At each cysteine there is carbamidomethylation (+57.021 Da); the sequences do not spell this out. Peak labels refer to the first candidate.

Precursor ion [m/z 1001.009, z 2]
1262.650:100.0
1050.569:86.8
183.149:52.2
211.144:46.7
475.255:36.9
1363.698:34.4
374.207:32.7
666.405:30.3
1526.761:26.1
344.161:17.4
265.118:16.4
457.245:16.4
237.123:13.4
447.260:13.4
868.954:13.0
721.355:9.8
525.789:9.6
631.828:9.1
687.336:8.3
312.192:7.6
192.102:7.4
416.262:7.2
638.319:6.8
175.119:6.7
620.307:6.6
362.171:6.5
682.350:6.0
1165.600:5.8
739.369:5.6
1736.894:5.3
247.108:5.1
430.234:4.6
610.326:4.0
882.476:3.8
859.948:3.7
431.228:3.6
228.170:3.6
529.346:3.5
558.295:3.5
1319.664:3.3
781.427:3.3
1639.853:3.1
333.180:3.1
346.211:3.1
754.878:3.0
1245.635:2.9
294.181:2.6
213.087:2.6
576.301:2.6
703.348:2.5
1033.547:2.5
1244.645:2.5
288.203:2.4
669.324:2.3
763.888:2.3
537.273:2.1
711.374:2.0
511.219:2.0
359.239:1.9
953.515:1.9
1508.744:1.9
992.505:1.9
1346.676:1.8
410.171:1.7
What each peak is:
- 175.119: y1
- 288.203: y2
- 359.239: y3
- 416.262: y4
- 529.346: y5
- 666.405: y6
- 781.427: y7
- 882.476: y8
- 953.515: y9
- 1050.569: y10
- 525.789: y10^2
- 1165.600: y11
- 1262.650: y12
- 631.828: y12^2
- 1363.698: y13
- 682.350: y13^2
- 1526.761: y14
- 763.888: y14^2
- 1639.853: y15
- 1736.894: y16
- 868.954: y16^2
- 265.118: b2
- 362.171: b3
- 475.255: b4
- 638.319: b5
- 739.369: b6
- 1033.547: y10-17
- 1244.645: y12-18
- 1346.676: y13-17
- 1508.744: y14-18
- 754.878: y14-18^2
- 859.948: y16-18^2
- 247.108: b2-18
- 344.161: b3-18
- 457.245: b4-18
- 620.307: b5-18
- 721.355: b6-18
- 237.123: a2
- 447.260: a4
- 610.326: a5
- 711.374: a6
- 183.149: internal-PI-28
- 211.144: internal-PI
- 213.087: internal-PD
- 294.181: internal-TPI-18
- 312.192: internal-TPI
- 374.207: internal-PIY
- 687.336: internal-PIYTPD
Candidate: YTPIYTPDPATDHLGAIR
Estimated probability: 99%
Mods: none
Theoretical neutral mass: 2000.0003 Da
Matched intensity: 93%
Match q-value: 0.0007
Protein match: Uncharacterized protein (LtaPh_2209500, A0A640KGX4)
Organism: Leishmania tarentolae
Observed mass: 2000.003 Da
Cleavage: one end was not made by the enzyme
Order not shown by the fragments: Y1-T2

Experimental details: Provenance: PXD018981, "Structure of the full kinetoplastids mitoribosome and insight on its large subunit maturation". The study's record names Leishmania tarentolae and Trypanosoma cruzi cruzi. Digestion was done with trypsin. Spectra were acquired on Q Exactive.